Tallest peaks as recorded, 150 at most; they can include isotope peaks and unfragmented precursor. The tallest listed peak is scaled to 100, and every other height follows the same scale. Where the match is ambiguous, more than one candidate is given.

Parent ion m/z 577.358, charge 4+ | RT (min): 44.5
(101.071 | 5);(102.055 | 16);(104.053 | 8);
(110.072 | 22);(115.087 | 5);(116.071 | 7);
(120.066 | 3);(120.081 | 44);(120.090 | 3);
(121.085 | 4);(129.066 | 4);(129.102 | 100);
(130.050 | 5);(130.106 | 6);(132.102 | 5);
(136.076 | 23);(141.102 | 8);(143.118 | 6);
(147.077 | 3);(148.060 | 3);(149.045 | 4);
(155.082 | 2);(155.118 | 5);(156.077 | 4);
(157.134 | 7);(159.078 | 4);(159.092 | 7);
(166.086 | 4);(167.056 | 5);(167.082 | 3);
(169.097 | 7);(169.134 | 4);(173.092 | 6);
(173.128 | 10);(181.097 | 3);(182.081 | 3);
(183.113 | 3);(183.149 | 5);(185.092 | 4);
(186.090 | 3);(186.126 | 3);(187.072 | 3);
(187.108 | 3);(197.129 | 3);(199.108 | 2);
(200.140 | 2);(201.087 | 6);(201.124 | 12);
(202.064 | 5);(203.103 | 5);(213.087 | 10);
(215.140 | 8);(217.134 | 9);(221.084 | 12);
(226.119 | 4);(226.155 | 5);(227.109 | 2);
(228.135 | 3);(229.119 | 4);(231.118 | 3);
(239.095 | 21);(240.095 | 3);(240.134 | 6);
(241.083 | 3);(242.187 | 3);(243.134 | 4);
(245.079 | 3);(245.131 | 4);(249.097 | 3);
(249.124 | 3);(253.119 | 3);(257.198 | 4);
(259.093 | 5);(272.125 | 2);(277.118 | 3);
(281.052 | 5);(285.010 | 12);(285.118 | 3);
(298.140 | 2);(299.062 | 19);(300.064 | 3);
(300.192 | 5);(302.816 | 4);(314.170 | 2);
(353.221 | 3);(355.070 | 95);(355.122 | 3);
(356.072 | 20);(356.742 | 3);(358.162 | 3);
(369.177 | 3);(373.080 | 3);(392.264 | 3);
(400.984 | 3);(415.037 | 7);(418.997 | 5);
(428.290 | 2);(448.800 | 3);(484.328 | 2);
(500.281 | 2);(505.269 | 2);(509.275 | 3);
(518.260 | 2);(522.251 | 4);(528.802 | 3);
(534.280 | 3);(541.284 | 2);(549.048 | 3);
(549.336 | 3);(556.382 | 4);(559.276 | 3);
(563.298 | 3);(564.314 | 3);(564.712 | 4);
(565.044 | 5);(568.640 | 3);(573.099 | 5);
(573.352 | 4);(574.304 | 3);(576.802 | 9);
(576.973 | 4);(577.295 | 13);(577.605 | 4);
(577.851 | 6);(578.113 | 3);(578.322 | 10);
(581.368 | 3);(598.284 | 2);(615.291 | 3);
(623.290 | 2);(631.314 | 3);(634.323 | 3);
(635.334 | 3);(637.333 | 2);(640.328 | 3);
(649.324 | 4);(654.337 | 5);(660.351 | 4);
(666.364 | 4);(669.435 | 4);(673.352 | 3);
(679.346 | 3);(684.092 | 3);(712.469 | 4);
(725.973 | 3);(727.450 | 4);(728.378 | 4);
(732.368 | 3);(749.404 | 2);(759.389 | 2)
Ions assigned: y1 +L 132.102 | y3 +PA 300.192 | y4 +K 428.290 | y5 +K 556.382 | y7 +GV 712.469 | y7 2+ 356.742 | y8 2+ +A 392.264 | y9 2+ +L 448.800 | y13 2+ 669.435 | y14 2+ +I 725.973 | y16 3+ +LK 564.712 | b4 500.281 | b5 +D 615.291 | b6 +L 728.378 | b9 2+ +KIK 549.336 | b2-H2O 240.134 | b3-H2O 353.221 | b5-NH3 598.284 | precursor-NH3 4+ 573.099 | imm E 102.055 | y16 3+ M+1 565.044 | precursor-NH3 4+ M+1 573.352
Assignment: KEIEDLKIKVVDLAGVKKPAL
Certainty: very likely
Bond coverage: 13 of 20 | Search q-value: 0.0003 | From protein: Troponin I (B9VJM2) | Order taken from the database: K1-E4, V10-D12, G15-V16, P19-A20

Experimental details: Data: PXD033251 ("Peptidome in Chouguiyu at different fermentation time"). The biological source of the sample is Siniperca chuatsi. Conditions of this sample: material: fermented fish (Chouguiyu); treatment: spontaneous fermentation; time: 8 days fermentation; extract: peptide extract (0.01 M HCl, ethanol deproteinised). These peptides were analyzed without prior protease digestion. Mass spectrometer: Q Exactive HF. Fragmentation method: HCD.